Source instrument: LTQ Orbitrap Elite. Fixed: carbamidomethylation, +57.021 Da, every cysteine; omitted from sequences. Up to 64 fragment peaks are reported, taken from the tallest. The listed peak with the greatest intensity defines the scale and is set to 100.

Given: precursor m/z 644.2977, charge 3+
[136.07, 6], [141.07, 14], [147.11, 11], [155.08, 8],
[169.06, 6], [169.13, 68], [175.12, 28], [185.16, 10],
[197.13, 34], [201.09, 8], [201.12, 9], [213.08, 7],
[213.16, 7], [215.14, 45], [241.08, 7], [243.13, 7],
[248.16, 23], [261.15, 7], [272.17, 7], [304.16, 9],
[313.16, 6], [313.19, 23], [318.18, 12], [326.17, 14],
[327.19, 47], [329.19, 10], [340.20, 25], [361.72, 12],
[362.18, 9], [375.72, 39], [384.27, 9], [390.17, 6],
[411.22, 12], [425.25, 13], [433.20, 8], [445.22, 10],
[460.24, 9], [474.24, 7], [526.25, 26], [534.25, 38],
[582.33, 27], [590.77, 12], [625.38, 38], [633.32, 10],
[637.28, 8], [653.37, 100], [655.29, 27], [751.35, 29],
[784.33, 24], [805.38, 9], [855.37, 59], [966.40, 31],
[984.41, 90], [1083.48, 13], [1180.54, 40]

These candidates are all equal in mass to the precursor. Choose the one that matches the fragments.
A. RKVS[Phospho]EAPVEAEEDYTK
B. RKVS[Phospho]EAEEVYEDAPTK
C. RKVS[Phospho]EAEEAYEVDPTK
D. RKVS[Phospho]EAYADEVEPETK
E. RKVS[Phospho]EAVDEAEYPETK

A, i.e. RKVS[Phospho]EAPVEAEEDYTK. In terms of matched b and y ions, the counts are 14 for A, 7 for B, 8 for C, 6 for D and 6 for E.

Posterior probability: 99%
Assignments: 136.07 imm(Y) | 147.11 y1 | 169.13 internal-PV-CO | 197.13 internal-PV | 201.09 internal-EA | 248.16 y2 | 326.17 internal-PVE | 327.19 b6-H3PO4 2+ | 375.72 b7-H3PO4 2+ | 384.27 b3 | 411.22 y3 | 425.25 b8-H3PO4 2+ | 474.24 b8 2+ | 526.25 y4 | 534.25 b4-NH3 | 582.33 b5-H3PO4 | 590.77 y10 2+ | 637.28 y5-H2O | 653.37 b6-H3PO4 | 655.29 y5 | 751.35 b6 | 784.33 y6 | 855.37 y7 | 966.40 y8-H2O | 984.41 y8 | 1083.48 y9 | 1180.54 y10